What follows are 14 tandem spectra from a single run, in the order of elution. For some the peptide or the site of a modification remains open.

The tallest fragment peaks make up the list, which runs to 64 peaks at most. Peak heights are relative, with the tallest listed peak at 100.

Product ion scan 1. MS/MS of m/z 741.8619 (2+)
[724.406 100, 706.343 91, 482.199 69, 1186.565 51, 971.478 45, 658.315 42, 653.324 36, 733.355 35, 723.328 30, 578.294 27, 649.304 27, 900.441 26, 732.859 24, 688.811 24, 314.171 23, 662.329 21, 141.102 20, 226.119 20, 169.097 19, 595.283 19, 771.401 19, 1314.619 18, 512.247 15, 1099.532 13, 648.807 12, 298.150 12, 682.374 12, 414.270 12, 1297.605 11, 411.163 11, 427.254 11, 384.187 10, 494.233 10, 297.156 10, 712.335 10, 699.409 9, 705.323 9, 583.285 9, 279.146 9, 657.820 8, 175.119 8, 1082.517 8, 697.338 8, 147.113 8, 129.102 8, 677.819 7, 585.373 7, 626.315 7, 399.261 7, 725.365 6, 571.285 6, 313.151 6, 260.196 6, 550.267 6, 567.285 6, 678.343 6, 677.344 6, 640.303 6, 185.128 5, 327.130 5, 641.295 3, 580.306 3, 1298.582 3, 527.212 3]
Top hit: APQSQAEISEH[Carbamidomethyl]TK
Chance of being right: 55%
Competing matches: APQSQAEISE[Carbamidomethyl]HTK [15%]
Localization is not certain.
Peak identities (first sequence): 147.11 = y(1); 571.29 = y(4); 658.32 = y(5); 771.40 = y(6); 900.44 = y(7); 971.48 = y(8); 1099.53 = y(9); 550.27 = y(9)^2+; 1186.57 = y(10); 1314.62 = y(11); 657.82 = y(11)^2+; 706.34 = y(12)^2+; 169.10 = b(2); 297.16 = b(3); 384.19 = b(4); 512.25 = b(5); 583.29 = b(6); 712.34 = b(7); 129.10 = y(1)-H2O; 640.30 = y(5)-H2O; 641.30 = y(5)-NH3; 1082.52 = y(9)-NH3; 1297.61 = y(11)-NH3; 648.81 = y(11)-H2O^2+; 649.30 = y(11)-NH3^2+; 697.34 = y(12)-H2O^2+; 279.15 = b(3)-H2O; 494.23 = b(5)-H2O; 141.10 = a(2); 732.86 = precursor-H2O^2+; 733.36 = precursor-NH3^2+; 226.12 = internal-PQ; 313.15 = internal-PQS; 314.17 = internal-AEI; 411.16 = internal-SEH[Carbamidomethyl]

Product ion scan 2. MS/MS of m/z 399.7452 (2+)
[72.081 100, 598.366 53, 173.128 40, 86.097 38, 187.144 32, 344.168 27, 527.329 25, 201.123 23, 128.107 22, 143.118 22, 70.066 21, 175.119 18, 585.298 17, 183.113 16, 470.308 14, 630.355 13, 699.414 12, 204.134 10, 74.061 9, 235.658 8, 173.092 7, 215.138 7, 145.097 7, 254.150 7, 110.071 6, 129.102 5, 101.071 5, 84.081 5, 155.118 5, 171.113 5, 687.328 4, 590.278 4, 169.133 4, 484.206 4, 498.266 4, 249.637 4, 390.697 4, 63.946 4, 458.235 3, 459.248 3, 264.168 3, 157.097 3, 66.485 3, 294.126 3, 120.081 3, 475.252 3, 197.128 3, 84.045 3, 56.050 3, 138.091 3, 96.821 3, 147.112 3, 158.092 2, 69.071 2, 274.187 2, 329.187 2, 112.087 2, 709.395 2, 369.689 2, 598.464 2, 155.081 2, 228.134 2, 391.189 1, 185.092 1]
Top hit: VTAGPVVR
Chance of being right: 99%
Modified residues: none
Mass error: -0.1 ppm
Backbone bonds with an ion: 6 of 7
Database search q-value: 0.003
Residues the ladder does not order: P5-V6
Peak identities: 175.12 = y(1); 274.19 = y(2); 470.31 = y(4); 235.66 = y(4)^2+; 527.33 = y(5); 264.17 = y(5)^2+; 598.37 = y(6); 699.41 = y(7); 201.12 = b(2); 158.09 = y(1)-NH3; 183.11 = b(2)-H2O; 254.15 = b(3)-H2O; 173.13 = a(2); 145.10 = internal-TA-CO; 155.08 = internal-GP; 169.13 = internal-PV-CO; 173.09 = internal-TA; 197.13 = internal-PV; 70.07 = Imm-P; 72.08 = Imm-V; 74.06 = Imm-T; 112.09 = Imm-R-NH3

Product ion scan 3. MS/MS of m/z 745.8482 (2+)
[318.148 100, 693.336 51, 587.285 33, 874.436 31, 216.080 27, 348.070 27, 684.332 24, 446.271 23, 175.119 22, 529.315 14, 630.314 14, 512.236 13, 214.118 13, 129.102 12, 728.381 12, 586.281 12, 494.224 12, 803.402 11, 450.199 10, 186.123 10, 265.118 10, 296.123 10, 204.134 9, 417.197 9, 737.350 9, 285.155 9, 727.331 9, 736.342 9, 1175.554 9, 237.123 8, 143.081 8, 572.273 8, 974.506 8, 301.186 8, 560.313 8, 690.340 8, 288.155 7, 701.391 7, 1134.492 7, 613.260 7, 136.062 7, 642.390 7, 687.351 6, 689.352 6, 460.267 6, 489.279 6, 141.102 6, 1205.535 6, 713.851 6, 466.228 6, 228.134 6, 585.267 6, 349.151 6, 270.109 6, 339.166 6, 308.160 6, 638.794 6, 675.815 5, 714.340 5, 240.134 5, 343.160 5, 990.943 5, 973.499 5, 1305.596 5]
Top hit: AAAAADDM[Oxidation]DLPKER picked at isotope +1
Chance of being right: 80%
Peak identities: 175.12 = y(1); 529.32 = y(4); 642.39 = y(5); 1134.49 = y(9); 1205.54 = y(10); 638.79 = y(11)^2+; 143.08 = b(2); 214.12 = b(3); 285.16 = b(4); 585.27 = b(12)-NH3^2+; 186.12 = a(3); 736.34 = precursor-H2O^2+

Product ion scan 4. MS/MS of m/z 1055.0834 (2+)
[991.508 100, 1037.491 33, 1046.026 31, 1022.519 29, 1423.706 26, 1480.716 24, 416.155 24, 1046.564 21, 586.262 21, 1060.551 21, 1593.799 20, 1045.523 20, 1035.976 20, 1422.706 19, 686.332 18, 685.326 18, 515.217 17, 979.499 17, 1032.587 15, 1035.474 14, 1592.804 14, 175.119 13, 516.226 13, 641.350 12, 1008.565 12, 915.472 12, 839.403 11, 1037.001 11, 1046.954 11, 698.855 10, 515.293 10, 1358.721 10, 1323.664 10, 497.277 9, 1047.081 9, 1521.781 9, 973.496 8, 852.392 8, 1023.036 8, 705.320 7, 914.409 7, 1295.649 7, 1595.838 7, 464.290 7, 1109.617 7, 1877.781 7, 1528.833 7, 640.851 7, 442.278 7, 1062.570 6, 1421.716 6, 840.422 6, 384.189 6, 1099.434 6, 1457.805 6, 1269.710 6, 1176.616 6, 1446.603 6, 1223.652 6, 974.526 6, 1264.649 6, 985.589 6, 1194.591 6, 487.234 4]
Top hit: LRGTAVTSVNTPAAANAAPVAR picked at isotope +1
Chance of being right: 90%
Modified residues: none
Backbone bonds with an ion: 6 of 21
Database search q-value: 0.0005
Residues the ladder does not order: L1-V9, P12-A17, P19-A21
Peak identities: 175.12 = y(1); 442.28 = y(4); 1008.57 = y(11); 1109.62 = y(12); 1223.65 = y(13); 1595.84 = b(17)

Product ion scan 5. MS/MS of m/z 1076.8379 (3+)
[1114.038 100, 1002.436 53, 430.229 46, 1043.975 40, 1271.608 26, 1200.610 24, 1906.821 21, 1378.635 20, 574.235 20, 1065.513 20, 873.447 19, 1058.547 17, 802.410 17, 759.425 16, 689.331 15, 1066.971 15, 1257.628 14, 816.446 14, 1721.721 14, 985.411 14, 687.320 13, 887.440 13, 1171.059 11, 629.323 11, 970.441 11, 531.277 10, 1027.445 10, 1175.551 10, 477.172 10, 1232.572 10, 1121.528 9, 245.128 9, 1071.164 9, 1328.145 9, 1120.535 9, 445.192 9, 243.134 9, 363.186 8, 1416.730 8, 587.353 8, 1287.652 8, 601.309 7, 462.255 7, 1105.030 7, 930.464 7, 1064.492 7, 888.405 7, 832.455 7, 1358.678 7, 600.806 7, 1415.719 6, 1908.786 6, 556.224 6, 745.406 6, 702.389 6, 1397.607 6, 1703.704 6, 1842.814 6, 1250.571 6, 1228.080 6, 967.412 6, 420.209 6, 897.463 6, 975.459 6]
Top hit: no reliable match

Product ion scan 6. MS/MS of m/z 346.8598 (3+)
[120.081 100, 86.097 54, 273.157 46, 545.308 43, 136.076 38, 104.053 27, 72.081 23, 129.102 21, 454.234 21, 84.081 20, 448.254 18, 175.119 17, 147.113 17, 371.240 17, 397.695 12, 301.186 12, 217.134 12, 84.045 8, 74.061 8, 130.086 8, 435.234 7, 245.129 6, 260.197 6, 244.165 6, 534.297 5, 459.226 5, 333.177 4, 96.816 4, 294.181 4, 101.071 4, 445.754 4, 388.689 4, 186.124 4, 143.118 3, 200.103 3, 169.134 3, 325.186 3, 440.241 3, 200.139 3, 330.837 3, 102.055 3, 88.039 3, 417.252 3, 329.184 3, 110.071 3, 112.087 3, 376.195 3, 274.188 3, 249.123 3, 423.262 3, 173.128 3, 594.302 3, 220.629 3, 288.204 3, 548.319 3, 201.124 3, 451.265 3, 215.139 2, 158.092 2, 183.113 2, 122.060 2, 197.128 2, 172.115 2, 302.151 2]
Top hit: AQGFVYPVR picked at isotope +2
Chance of being right: 30%
Peak identities: 175.12 = y(1); 274.19 = y(2); 371.24 = y(3); 186.12 = y(3)^2+; 200.10 = b(2); 158.09 = y(1)-NH3; 72.08 = Imm-V; 84.05 = Imm-Q-NH3; 101.07 = Imm-Q; 112.09 = Imm-R-NH3; 120.08 = Imm-F; 136.08 = Imm-Y

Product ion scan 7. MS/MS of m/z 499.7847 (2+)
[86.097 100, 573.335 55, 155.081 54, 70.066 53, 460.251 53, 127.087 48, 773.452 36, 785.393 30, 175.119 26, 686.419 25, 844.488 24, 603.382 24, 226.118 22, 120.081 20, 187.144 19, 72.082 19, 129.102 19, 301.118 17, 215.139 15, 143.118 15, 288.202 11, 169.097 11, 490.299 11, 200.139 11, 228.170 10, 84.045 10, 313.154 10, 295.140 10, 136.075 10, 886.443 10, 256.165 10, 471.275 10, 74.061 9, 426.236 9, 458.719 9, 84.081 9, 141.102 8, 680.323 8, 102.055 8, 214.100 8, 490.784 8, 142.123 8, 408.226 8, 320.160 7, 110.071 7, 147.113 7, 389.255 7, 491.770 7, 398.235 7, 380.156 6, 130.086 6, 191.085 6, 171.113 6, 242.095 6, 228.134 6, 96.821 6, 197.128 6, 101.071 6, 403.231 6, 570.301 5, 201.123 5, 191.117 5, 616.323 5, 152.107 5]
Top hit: GPASLLGVER
Chance of being right: 99%
Modified residues: none
Mass error: -0.8 ppm
Backbone bonds with an ion: 8 of 9
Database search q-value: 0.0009
Residues the ladder does not order: V8-E9
Peak identities: 175.12 = y(1); 403.23 = y(3); 460.25 = y(4); 573.34 = y(5); 686.42 = y(6); 773.45 = y(7); 844.49 = y(8); 471.28 = y(9)^2+; 155.08 = b(2); 226.12 = b(3); 313.15 = b(4); 426.24 = b(5); 295.14 = b(4)-H2O; 408.23 = b(5)-H2O; 127.09 = a(2); 490.78 = precursor-H2O^2+; 141.10 = internal-PA-CO; 143.12 = internal-LG-CO; 169.10 = internal-PA; 171.11 = internal-LG; 201.12 = internal-SL; 70.07 = Imm-P; 72.08 = Imm-V; 84.05 = Imm-E-H2O; 86.10 = Imm-L/I; 102.06 = Imm-E

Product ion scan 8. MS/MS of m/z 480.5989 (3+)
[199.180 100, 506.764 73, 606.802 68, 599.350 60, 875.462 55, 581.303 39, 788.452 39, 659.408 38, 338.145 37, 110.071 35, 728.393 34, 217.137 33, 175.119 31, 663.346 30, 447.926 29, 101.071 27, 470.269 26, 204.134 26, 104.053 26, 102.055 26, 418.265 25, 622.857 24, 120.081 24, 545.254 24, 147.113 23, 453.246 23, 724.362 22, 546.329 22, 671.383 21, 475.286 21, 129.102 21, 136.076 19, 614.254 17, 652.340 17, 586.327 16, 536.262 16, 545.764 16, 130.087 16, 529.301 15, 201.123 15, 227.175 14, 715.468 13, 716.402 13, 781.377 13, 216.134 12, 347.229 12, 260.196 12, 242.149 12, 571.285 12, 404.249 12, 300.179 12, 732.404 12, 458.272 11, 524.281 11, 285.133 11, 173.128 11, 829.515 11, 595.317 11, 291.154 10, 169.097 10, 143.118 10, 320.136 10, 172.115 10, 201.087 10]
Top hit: [Carbamidomethyl]-APLNQAEIQASIK
Chance of being right: 60%
Peak identities: 147.11 = y(1); 260.20 = y(2); 347.23 = y(3); 418.27 = y(4); 546.33 = y(5); 659.41 = y(6); 788.45 = y(7); 453.25 = b(4); 581.30 = b(5); 652.34 = b(6); 781.38 = b(7); 129.10 = y(1)-H2O; 130.09 = y(1)-NH3; 201.12 = y(4)-NH3^2+; 529.30 = y(5)-NH3; 101.07 = a(1); 524.28 = internal-PLNQA; 102.06 = Imm-E

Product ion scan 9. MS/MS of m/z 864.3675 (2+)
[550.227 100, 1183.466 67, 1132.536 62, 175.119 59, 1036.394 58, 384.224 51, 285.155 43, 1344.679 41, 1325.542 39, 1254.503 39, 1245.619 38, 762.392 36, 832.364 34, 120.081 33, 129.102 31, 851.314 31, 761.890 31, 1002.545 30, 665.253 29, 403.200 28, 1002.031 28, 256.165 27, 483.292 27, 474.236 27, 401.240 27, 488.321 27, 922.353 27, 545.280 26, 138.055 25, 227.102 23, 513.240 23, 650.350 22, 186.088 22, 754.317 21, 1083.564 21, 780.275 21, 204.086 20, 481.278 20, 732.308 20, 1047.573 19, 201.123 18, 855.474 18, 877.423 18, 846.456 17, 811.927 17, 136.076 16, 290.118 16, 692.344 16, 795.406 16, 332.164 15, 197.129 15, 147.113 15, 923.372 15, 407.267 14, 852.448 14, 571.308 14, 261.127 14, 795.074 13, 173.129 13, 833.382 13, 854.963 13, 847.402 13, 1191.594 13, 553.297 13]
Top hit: AALM[Oxidation]AAFNAADDPM[Dioxidation]DR
Chance of being right: 85%
Modified residues: oxidation on M4 and dioxidation on M14
Mass error: -5.0 ppm
Backbone bonds with an ion: 11 of 15
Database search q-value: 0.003
Residues the ladder does not order: A1-L3, P13-D15
Peak identities: 175.12 = y(1); 550.23 = y(4); 665.25 = y(5); 780.28 = y(6); 851.31 = y(7); 922.35 = y(8); 1036.39 = y(9); 1183.47 = y(10); 1254.50 = y(11); 1325.54 = y(12); 256.17 = b(3); 403.20 = b(4); 474.24 = b(5); 545.28 = b(6); 692.34 = b(7); 877.42 = b(9); 481.28 = b(6)-CH4SO; 290.12 = internal-M[Oxidation]AA; 332.16 = internal-ALM[Oxidation]; 120.08 = Imm-F

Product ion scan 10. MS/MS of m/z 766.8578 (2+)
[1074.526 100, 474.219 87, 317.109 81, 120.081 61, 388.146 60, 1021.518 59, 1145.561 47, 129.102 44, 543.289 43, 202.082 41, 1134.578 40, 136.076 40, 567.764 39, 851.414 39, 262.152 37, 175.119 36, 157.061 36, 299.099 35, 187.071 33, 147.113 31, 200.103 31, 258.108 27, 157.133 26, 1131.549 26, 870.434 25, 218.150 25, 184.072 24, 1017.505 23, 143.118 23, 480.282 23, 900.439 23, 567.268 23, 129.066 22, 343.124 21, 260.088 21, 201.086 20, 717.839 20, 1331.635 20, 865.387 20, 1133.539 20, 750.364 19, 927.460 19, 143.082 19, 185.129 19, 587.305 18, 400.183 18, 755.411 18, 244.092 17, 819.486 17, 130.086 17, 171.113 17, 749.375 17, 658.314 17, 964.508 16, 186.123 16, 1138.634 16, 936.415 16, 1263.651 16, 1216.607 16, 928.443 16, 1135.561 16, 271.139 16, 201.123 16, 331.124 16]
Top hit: [Carbamidomethyl]-GSDAAGFDFQYVAK
Chance of being right: 70%
Peak identities: 147.11 = y(1); 218.15 = y(2); 480.28 = y(4); 755.41 = y(6); 870.43 = y(7); 1017.51 = y(8); 1074.53 = y(9); 1145.56 = y(10); 1216.61 = y(11); 1331.64 = y(12); 202.08 = b(2); 317.11 = b(3); 388.15 = b(4); 129.10 = y(1)-H2O; 130.09 = y(1)-NH3; 201.12 = y(2)-NH3; 184.07 = b(2)-H2O; 299.10 = b(3)-H2O; 200.10 = internal-AAG; 258.11 = internal-DAA; 120.08 = Imm-F; 136.08 = Imm-Y

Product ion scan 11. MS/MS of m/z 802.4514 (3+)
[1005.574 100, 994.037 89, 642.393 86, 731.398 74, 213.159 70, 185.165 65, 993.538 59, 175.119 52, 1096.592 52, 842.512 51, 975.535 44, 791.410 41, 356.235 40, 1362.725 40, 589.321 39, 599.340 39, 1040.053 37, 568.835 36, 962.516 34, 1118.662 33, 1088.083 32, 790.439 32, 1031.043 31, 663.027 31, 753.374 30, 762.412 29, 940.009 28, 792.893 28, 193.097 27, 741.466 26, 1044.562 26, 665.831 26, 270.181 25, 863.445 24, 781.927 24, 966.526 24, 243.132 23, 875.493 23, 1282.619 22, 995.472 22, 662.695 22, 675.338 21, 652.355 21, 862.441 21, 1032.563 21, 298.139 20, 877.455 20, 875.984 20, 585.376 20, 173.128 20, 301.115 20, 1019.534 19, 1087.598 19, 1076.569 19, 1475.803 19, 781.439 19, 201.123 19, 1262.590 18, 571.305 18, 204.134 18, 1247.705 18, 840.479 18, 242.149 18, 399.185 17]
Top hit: LVIEAEAVGVTADGRPDGRPLLR picked at isotope +1
Chance of being right: 90%
Modified residues: none
Backbone bonds with an ion: 9 of 22
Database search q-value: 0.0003
Residues the ladder does not order: L1-V2, A7-V8, G9-D13, G14-D17, G18-L22
Peak identities: 175.12 = y(1); 356.24 = y(6)^2+; 568.84 = y(10)^2+; 790.44 = y(15)^2+; 875.49 = y(17)^2+; 940.01 = y(18)^2+; 975.54 = y(19)^2+; 1040.05 = y(20)^2+; 1096.59 = y(21)^2+; 731.40 = y(21)^3+; 213.16 = b(2); 1118.66 = y(10)-H2O; 781.44 = y(15)-H2O^2+; 781.93 = y(15)-NH3^2+; 966.53 = y(19)-H2O^2+; 1031.04 = y(20)-H2O^2+; 1087.60 = y(21)-H2O^2+; 1088.08 = y(21)-NH3^2+; 185.17 = a(2)

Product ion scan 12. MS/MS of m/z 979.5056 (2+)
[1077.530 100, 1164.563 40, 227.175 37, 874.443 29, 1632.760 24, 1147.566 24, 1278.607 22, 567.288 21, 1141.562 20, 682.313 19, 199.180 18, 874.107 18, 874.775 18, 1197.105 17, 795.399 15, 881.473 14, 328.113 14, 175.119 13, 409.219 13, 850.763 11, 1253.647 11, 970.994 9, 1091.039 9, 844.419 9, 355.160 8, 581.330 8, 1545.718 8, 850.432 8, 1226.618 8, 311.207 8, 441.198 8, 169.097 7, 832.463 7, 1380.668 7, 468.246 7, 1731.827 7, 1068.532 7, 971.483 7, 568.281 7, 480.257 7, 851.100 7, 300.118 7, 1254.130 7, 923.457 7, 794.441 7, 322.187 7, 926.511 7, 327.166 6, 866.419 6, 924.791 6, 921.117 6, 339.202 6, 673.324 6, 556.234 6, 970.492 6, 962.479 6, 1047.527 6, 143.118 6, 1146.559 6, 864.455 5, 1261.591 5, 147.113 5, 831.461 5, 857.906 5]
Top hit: LLVSN[Ammonia-loss]GLNSPGQLDSASFR
Chance of being right: 70%
Peak identities: 175.12 = y(1); 322.19 = y(2); 409.22 = y(3); 480.26 = y(4); 567.29 = y(5); 682.31 = y(6); 795.40 = y(7); 923.46 = y(8); 1077.53 = y(10); 1164.56 = y(11); 1278.61 = y(12); 1545.72 = y(15); 1632.76 = y(16); 1731.83 = y(17); 866.42 = y(17)^2+; 227.18 = b(2); 794.44 = b(8); 881.47 = b(9); 857.91 = y(17)-NH3^2+; 199.18 = a(2); 970.49 = precursor-H2O^2+; 970.99 = precursor-NH3^2+; 355.16 = internal-SN[Ammonia-loss]GL

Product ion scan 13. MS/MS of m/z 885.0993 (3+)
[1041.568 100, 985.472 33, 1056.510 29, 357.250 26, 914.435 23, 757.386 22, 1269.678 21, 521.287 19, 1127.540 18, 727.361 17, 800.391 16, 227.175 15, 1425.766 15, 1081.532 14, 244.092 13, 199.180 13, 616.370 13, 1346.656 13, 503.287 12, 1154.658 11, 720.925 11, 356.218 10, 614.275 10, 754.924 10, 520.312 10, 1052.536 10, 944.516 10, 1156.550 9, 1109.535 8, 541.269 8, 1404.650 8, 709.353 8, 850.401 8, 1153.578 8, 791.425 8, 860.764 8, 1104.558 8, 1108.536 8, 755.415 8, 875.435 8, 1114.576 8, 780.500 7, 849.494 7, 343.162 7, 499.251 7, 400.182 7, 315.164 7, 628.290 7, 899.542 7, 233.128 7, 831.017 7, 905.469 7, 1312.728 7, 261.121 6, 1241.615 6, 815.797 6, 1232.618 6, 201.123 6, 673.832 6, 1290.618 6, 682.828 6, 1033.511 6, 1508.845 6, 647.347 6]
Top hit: LLEFLSSDQAQGGYAAANHEYQLK
Chance of being right: 40%
Peak identities: 682.83 = y(12)^2+; 227.18 = b(2); 356.22 = b(3); 503.29 = b(4); 616.37 = b(5); 905.47 = b(8); 1033.51 = b(9); 1104.56 = b(10); 1232.62 = b(11); 1346.66 = b(13); 800.39 = y(6)-NH3; 914.44 = y(7)-NH3; 985.47 = y(8)-NH3; 1056.51 = y(9)-NH3; 1127.54 = y(10)-NH3; 1290.62 = y(11)-NH3; 673.83 = y(12)-H2O^2+; 1404.65 = y(13)-NH3; 199.18 = a(2)

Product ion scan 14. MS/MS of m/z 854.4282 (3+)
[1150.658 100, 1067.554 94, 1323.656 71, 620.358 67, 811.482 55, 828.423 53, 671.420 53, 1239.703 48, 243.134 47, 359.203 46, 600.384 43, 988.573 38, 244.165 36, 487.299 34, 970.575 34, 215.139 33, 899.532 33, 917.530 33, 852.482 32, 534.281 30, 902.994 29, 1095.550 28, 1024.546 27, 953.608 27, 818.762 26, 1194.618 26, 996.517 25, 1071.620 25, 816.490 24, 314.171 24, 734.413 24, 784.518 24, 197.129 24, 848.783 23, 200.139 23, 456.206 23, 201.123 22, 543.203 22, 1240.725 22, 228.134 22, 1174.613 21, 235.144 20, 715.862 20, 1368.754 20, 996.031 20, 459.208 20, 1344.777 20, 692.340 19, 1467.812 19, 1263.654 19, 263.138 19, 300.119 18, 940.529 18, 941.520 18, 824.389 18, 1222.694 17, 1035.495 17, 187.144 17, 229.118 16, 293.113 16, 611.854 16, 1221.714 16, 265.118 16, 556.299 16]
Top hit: TAEPAPEEPIWTGLPMQAGEPIPK picked at isotope +2
Chance of being right: 30%
Peak identities: 244.17 = y(2); 1067.55 = y(10); 534.28 = y(10)^2+; 1035.50 = b(10)

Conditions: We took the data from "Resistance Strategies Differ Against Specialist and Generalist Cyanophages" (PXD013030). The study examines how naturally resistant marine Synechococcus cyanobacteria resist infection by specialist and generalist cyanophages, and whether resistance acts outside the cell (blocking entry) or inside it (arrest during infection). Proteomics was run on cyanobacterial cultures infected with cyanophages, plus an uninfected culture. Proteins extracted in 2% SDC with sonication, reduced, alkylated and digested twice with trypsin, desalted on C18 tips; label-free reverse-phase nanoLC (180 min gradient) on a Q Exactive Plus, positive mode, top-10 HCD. Proteins were proteolysed with trypsin. Fragmentation | HCD.